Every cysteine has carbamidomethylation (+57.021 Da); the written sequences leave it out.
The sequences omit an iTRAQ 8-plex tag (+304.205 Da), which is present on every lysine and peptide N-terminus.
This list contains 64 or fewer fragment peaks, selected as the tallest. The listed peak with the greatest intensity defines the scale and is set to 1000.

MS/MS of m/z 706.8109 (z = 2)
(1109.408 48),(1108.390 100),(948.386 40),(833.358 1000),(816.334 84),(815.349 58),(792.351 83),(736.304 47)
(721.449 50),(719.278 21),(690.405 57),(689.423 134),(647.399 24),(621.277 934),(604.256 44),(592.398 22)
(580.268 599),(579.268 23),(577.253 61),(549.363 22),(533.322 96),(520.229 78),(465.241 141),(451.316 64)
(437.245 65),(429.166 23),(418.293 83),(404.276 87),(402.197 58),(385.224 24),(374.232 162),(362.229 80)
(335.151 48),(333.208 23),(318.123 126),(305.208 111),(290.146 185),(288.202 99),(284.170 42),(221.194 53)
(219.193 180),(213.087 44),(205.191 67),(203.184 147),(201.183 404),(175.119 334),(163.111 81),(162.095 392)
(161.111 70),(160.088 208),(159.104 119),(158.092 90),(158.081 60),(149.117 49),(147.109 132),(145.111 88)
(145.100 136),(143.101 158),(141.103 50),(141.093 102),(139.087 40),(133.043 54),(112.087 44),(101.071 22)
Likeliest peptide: CDPDTGQCR - firm
Chemical formula: C47[13C]7H89N18[15N]O21S2
Error: -3.9 ppm
Backbone bonds with an ion: 7 of 8
Protein: Laminin subunit alpha-5 (LAMA5, O15230)
Location: 553-561
Taxon: Homo sapiens
Order not fixed by the main ion series: G6-Q7
Ion assignments: [(175.119, "y1 +R"), (335.151, "y2 +C"), (520.229, "y4 +GQ"), (621.277, "y5 +T"), (736.304, "y6 +D"), (833.358, "y7 +P"), (948.386, "y8 +D"), (465.241, "b1 +C"), (580.268, "b2 +D"), (792.351, "b4 +PD"), (158.092, "y1-NH3"), (318.123, "y2-NH3"), (604.256, "y5-NH3"), (719.278, "y6-NH3"), (815.349, "y7-H2O"), (816.334, "y7-NH3"), (437.245, "a1"), (213.087, "internal DP"), (101.071, "imm Q"), (112.087, "imm R-NH3"), (133.043, "imm C(cam)")]

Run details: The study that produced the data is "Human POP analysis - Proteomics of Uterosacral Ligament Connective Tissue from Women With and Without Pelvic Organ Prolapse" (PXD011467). Material from Homo sapiens was analysed. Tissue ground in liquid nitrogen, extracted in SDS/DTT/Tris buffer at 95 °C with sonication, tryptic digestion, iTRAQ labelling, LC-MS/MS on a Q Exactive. Sample details: material: uterosacral ligament connective tissue. Protease: trypsin. Mass spectrometer used: Q Exactive.